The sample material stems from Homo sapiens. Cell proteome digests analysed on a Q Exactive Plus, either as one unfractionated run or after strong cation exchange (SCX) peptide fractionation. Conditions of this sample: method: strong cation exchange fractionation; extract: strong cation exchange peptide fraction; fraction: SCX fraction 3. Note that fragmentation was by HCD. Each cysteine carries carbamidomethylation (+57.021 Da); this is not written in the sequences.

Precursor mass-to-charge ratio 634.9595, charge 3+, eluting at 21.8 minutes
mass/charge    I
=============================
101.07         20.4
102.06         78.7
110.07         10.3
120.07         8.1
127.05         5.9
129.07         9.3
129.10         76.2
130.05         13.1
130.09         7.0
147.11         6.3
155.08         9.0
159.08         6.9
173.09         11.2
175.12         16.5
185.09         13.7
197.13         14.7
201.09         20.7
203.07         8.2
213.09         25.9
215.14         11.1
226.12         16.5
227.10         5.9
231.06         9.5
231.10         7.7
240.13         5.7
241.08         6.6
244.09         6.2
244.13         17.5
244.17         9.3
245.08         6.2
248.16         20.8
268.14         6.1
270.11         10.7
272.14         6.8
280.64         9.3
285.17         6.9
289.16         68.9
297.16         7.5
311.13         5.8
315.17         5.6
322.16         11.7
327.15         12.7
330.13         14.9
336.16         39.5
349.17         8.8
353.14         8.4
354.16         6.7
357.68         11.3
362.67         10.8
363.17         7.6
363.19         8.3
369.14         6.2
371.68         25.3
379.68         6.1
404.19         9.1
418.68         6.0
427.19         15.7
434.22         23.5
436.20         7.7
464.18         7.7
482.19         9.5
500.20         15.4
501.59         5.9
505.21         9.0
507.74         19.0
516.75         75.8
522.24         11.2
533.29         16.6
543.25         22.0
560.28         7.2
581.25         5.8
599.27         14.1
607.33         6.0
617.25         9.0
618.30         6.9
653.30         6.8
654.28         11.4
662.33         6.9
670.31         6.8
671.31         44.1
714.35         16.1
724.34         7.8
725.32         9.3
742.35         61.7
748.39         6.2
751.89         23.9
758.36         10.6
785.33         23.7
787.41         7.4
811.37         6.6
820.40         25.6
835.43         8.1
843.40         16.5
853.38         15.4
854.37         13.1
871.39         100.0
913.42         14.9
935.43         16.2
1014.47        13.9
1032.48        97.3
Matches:
1. QREEQAEPDGTEVADKT: 99%
Elemental formula: C76H123N23O34
Calculated mass: 1901.8603 Da
Intensity explained: 63%
From protein: Myosin-3 (MYH3, P11055)
Measured neutral mass: 1901.857 Da
Order taken from the database: Q1-R2, G10-T11
What each peak is:
101.07 a1
102.06 y1-H2O
120.07 y1
159.08 internal GT
173.09 y3-H2O 2+
185.09 internal PD-CO
201.09 internal AE
213.09 internal PD
227.10 internal EP
231.10 internal TE
244.13 internal DK
248.16 y2
268.14 b2-NH3
270.11 internal PDG
285.17 b2
315.17 internal ADK
327.15 b5-H2O 2+
336.16 b5 2+
362.67 b6-H2O 2+
363.17 b6-NH3 2+
363.19 y3
371.68 b6 2+
427.19 b7-H2O 2+
434.22 y4
436.20 b7 2+
500.20 internal PDGTE
507.74 y10-H2O 2+
516.75 y10 2+
533.29 y5
543.25 b4
599.27 internal PDGTEV
653.30 b5-H2O
654.28 b5-NH3
662.33 y6
671.31 b5
714.35 a6
724.34 b6-H2O
725.32 b6-NH3
742.35 b6
820.40 y8
843.40 a7
853.38 b7-H2O
854.37 b7-NH3
871.39 b7
935.43 y9
1014.47 y10-H2O
1032.48 y10